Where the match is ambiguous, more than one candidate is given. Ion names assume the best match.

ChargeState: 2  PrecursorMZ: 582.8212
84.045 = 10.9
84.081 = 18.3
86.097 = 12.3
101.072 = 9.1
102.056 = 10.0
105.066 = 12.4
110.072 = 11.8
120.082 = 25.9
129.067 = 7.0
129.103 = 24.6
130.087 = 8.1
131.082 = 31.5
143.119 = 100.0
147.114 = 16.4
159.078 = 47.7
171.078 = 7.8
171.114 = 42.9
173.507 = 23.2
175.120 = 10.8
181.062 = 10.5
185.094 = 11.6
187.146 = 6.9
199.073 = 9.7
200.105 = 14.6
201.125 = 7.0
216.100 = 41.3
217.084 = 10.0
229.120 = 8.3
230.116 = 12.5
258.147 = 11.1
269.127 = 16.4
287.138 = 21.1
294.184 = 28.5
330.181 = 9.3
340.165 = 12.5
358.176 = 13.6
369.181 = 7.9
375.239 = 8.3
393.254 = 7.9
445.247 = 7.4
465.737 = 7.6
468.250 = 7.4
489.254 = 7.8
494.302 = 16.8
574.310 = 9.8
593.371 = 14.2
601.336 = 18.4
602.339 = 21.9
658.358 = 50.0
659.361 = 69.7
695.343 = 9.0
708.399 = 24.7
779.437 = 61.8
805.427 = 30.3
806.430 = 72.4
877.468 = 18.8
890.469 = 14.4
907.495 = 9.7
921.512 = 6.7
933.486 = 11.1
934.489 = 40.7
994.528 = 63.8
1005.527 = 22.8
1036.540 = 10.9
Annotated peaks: y1 +K = 147.114 | y6 = 695.343 | y8 +LL = 921.512 | y9 +D = 1036.540 | b8 = 890.469 | y1-H2O = 129.103 | y1-NH3 = 130.087 | y2-NH3 = 258.147 | precursor-NH3++ = 574.310 | imm(Q-NH3) = 84.045 | imm(K-NH3) = 84.081 | imm(L/I) = 86.097 | imm(Q) = 101.072
Top hit: KDLLDYAAQK [90%]
Modifications: none | Error: +7.9 ppm | Protein: Argininosuccinate synthase (ARG1, P22768) | Species: Saccharomyces cerevisiae | Neutral mass: 1163.628 Da | Order not fixed by the main ion series: D5-A8

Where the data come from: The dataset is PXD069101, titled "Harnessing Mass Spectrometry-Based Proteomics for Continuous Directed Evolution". The sample is from Saccharomyces cerevisiae. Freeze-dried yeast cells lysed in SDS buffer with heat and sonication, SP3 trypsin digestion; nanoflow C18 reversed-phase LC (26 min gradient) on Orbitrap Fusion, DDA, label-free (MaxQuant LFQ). Experimental condition: method: nano C18 LC, Orbitrap Fusion DDA, label-free. The digestion used trypsin. Acquired with HCD fragmentation.